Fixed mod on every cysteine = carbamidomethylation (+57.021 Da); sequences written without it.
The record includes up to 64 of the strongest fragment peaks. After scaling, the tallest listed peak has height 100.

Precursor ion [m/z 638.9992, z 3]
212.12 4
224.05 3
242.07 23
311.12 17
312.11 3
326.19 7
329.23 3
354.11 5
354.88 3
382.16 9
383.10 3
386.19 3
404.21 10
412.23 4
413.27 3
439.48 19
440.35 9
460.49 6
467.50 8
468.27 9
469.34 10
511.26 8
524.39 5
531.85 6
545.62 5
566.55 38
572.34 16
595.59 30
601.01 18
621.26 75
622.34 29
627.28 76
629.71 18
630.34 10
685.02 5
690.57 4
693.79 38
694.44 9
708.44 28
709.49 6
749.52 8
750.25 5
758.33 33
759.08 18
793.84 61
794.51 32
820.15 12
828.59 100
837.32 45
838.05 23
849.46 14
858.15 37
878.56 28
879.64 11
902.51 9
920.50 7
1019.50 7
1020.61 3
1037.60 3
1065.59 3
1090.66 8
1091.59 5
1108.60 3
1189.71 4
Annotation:
ion	m/z
y(2)-H2O	224.05
y(2)	242.07
b(3)-H2O or y(5)++	311.12
b(3)	329.23
y(3)-NH3	354.11
b(4)-H2O	382.16
y(7)++	404.21
y(12)+++	439.48
b(5)-H2O	511.26
y(16)+++ or a(6)	572.34
y(11)++	601.01
y(5)	621.26
y(5) 13C	622.34
y(13)-H2O++	685.02
y(13)++	693.79
y(6)	708.44
y(6) 13C	709.49
y(14)-H2O++	749.52
y(14)++	758.33
y(15)++	793.84
b(16)-H2O++	828.59
b(16)++	837.32
y(16)++	858.15
y(8)	878.56
y(8) 13C	879.64
b(9)-H2O	920.50
b(10)-H2O	1019.50
b(10)-H2O 13C	1020.61
b(10)	1037.60
b(11)	1108.60
Plausible peptides:
1. EAQAEADK(+8.01)SVAVSNK(+8.01)ESK(+8.01), 99%
Modified residues: a heavy SILAC label on K8, a heavy SILAC label on K15 and a heavy SILAC label on K18 | Monoisotopic mass: 1913.9756 Da | Explained intensity: 62% | Bonds covered: 11 of 17 | Measured neutral mass: 1913.976 Da

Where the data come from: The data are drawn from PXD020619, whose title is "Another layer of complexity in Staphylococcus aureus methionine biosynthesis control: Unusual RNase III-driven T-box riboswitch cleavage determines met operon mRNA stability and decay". The specimen is from Staphylococcus aureus subsp. aureus str. Newman. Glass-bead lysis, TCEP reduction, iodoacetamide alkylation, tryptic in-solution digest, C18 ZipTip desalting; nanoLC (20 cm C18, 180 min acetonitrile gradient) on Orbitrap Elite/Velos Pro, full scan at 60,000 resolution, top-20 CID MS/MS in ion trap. The sample: strain: Newman; material: cells; medium: chemically defined medium without methionine; treatment: methionine addition after methionine deprivation; dose: 10 mM methionine. The peptides come from proteins digested with trypsin. Low-resolution MS/MS; allow 0.5 m/z on fragment masses.